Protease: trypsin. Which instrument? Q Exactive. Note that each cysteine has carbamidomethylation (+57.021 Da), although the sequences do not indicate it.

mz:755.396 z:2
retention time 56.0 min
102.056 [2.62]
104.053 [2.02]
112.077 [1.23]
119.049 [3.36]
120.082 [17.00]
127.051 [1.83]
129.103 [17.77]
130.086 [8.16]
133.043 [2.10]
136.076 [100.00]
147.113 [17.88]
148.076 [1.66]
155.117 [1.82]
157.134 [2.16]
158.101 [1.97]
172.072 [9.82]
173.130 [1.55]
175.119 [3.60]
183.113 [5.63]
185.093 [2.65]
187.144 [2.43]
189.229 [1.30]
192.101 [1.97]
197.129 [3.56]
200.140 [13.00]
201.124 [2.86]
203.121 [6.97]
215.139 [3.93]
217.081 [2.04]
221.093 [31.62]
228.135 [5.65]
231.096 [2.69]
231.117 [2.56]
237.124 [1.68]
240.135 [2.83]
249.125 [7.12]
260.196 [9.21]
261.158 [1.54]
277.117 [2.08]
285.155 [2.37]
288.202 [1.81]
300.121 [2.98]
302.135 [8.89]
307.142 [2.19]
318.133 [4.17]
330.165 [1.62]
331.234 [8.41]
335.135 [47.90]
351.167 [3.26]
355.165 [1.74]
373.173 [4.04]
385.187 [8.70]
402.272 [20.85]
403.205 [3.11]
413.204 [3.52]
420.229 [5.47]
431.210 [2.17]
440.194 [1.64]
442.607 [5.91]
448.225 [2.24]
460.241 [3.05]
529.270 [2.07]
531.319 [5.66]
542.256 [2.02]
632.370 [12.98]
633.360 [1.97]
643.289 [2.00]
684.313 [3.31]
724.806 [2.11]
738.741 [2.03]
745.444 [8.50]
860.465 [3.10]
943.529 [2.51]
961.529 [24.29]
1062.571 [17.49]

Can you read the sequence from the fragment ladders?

A neutral mass of 1508.777 Da follows from the precursor at m/z 755.396 with charge 2+.

The y series is read from the C-terminus and starts from water plus a proton (19.018):
y1 147.113: +128.095 = K
y2 260.196: +113.083 = L/I
y3 331.234: +71.038 = A
y4 402.272: +71.038 = A
y5 531.319: +129.047 = E
y6 632.370: +101.051 = T
y7 745.444: +113.074 = L/I
y8 860.465: +115.021 = D
y9 961.529: +101.064 = T
y10 1062.571: +101.042 = T
Mass difference, last y ion to MH+: 447.21 = a gap that this step does not resolve

Here is the b series, read from the N-terminus and starting from a proton (1.007):
b2 221.093: +220.086 = perhaps G + Y (order unknown)
b3 335.135: +114.042 = N
b4 448.225: +113.090 = L/I

These steps get as far as [gap 220.086]NLTTDLTEAALK, leaving the gaps open. Leu and Ile weigh the same, so both are written L.

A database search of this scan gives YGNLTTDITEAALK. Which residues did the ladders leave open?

YG accounts for the 220.086 gap (calc. 220.085).
Its calculated mass is 1508.772 Da, and the precursor gives 1508.777.

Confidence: very strong, 99%
Peaks accounted for:
| m/z | ion |
|---|---|
| 147.11 | y1 +K |
| 260.20 | y2 +L |
| 331.23 | y3 +A |
| 402.27 | y4 +A |
| 531.32 | y5 +E |
| 632.37 | y6 +T |
| 745.44 | y7 +I |
| 860.47 | y8 +D |
| 961.53 | y9 +T |
| 1062.57 | y10 +T |
| 221.09 | b2 +YG |
| 335.14 | b3 +N |
| 448.23 | b4 +L |
| 129.10 | y1-H2O |
| 130.09 | y1-NH3 |
| 307.14 | a3 |
| 172.07 | int(GN) |
| 187.14 | int(LT-CO) |
| 197.13 | int(LT-H2O) |
| 200.14 | int(NL-CO) |
| 215.14 | int(LT) |
| 217.08 | int(TD) |
| 228.14 | int(NL) |
| 231.10 | int(TE) |
| 285.16 | int(GNL) |
| 300.12 | int(TTD-H2O) |
| 302.14 | int(TEA) |
| 318.13 | int(TTD) |
| 330.17 | int(TDI) |
| 373.17 | int(TEAA) |
| 102.06 | imm(E) |
| 136.08 | imm(Y) |